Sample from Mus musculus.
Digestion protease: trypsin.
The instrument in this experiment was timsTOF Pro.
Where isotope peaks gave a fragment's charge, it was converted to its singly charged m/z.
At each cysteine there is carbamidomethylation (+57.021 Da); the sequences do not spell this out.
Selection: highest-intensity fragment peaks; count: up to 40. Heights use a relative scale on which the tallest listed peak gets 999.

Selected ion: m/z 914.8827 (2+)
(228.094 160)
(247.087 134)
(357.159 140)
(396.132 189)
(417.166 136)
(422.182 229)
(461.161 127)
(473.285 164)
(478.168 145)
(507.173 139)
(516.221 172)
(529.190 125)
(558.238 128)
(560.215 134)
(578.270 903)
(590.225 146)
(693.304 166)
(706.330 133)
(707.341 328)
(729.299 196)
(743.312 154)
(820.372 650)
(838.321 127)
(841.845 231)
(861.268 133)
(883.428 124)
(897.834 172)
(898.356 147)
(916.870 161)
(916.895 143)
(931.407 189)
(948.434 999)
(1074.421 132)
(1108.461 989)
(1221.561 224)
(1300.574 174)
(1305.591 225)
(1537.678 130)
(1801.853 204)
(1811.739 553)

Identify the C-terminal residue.
Arginine [R].

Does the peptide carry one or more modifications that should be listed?
The answer is no.

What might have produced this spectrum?
MCSQTLCQNQGVCSR
Confidence in the match: 99%
Alternative assignments: none in contention

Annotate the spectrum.
948.434 y8 | 1108.461 y9 | 578.270 y5 | 820.372 y7 | 422.182 y3 | 1221.561 y10 | 931.407 y8-NH3 | 516.221 LCQN internal | 507.173 b4 | 706.330 y6 | 1537.678 y13

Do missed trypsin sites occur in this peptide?
Missed sites: 0.

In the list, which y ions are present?
y3, y5, y6, y7, y8, y9, y10 and y13.